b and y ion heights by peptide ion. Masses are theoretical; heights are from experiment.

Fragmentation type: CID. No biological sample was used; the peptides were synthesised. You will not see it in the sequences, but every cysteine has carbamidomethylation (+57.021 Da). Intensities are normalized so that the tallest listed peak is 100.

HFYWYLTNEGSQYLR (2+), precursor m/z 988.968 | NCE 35
285.135 13 b2
288.203 1 y2
448.198 20 b3
451.266 9 y3
579.325 7 y4
590.801 6 y10 2+
634.277 17 b4
666.357 14 y5
723.378 48 y6
763.839 1 b12 2+
765.373 3 y12 2+
797.341 41 b5
846.904 2 y13 2+
852.421 22 y7
901.912 1 b14 2+
910.425 50 b6
920.439 2 y14 2+
966.464 51 y8
1011.472 16 b7
1067.512 85 y9
1125.515 8 b8
1180.596 72 y10
1254.558 30 b9
1311.579 9 b10
1343.659 73 y11
1398.611 7 b11
1526.670 10 b12
1529.738 76 y12
1689.733 6 b13
1692.802 100 y13
1802.817 11 b14
1839.870 9 y14

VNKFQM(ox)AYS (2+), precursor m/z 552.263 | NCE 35
214.119 5 b2
269.113 12 y2
340.150 4 y3
342.214 13 b3
382.692 3 b6 2+
418.210 9 b7 2+
445.707 4 y7 2+
487.186 38 y4
489.282 7 b4
499.742 100 b8 2+
502.729 46 y8 2+
615.244 6 y5
617.341 15 b5
762.313 13 y6
764.376 37 b6
835.413 25 b7
890.408 15 y7
998.476 5 b8
1004.451 6 y8

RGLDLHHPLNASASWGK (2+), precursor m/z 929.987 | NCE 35
327.214 2 b3
390.214 5 y3
442.241 51 b4
477.246 7 y4
520.293 2 b9 2+
548.283 6 y5
555.325 6 b5
577.315 2 b10 2+
612.833 3 b11 2+
635.315 7 y6
652.828 2 y12 2+
656.349 5 b12 2+
691.868 2 b13 2+
692.384 31 b6
706.352 7 y7
709.370 2 y13 2+
735.384 8 b14 2+
766.884 5 y14 2+
820.395 21 y8
823.426 3 y15 2+
828.424 11 b15 2+
829.443 100 b7
856.934 14 b16 2+
933.479 1 y9
1030.532 76 y10
1039.580 9 b9
1153.623 8 b10
1167.591 17 y11
1224.660 8 b11
1304.649 3 y12
1311.692 2 b12
1382.729 8 b13
1417.734 31 y13

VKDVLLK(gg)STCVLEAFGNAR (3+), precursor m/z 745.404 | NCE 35
228.171 5 b2
246.156 4 y2
278.179 1 b5 2+
318.167 2 y6 2+
343.198 8 b3
360.199 12 y3
382.688 4 y7 2+
417.220 72 y4
439.230 10 y8 2+
442.266 18 b4
455.790 16 b7 2+
499.306 8 b8 2+
549.830 9 b9 2+
555.350 26 b5
564.289 95 y5
568.779 10 y10 2+
619.303 9 y11 2+
629.845 31 b10 2+
635.326 88 y6
662.819 20 y12 2+
668.434 74 b6
679.379 67 b11 2+
735.921 68 b12 2+
764.369 100 y7
783.888 55 y13 2+
800.442 66 b13 2+
835.961 95 b14 2+
840.430 41 y14 2+
877.453 68 y8
896.972 19 y15 2+
909.495 60 b15 2+
910.572 82 b7
938.006 23 b16 2+
946.507 32 y16 2+
976.521 24 y9
995.027 12 b17 2+
997.604 16 b8
1004.020 58 y17 2+
1030.546 18 b18 2+
1068.068 3 y18 2+
1098.652 8 b9
1136.552 14 y10
1237.599 2 y11
1258.682 38 b10
1324.631 4 y12
1357.751 3 b11

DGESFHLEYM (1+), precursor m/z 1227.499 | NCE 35
673.258 21 b6
692.307 11 y5
786.342 48 b7
839.376 4 y6
915.384 86 b8
926.408 7 y7
1055.450 2 y8
1078.448 100 b9
1112.472 25 y9